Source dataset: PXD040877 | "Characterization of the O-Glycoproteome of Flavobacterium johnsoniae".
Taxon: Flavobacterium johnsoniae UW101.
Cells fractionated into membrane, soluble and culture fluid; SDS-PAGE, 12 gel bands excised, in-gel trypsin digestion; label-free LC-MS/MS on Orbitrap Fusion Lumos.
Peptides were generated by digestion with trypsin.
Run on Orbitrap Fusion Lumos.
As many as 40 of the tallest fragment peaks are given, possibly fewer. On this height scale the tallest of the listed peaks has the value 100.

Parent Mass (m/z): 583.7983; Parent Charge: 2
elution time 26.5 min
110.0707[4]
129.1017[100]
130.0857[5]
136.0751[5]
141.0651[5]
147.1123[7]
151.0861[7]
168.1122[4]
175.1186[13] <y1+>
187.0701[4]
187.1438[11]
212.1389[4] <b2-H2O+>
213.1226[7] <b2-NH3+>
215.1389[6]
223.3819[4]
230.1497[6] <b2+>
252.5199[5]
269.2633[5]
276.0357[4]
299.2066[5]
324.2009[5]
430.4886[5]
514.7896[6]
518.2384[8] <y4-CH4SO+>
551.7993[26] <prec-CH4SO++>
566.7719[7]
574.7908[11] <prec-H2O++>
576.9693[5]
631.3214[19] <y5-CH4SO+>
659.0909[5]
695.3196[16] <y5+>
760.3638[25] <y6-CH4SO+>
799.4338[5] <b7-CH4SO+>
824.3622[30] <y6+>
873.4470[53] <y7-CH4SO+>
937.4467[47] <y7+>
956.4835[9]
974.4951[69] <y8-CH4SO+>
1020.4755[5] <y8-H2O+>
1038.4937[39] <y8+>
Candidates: {"KTIELMM[Oxidation]ER": "tentative, 55%", "KTIELM[Oxidation]MER": "tentative, 40%"}
Source protein: HAD-superfamily hydrolase, subfamily IA, variant 3 (Fjoh_0350, A5FN28)
Protein's organism: Flavobacterium johnsoniae
Measured neutral mass: 1165.582 Da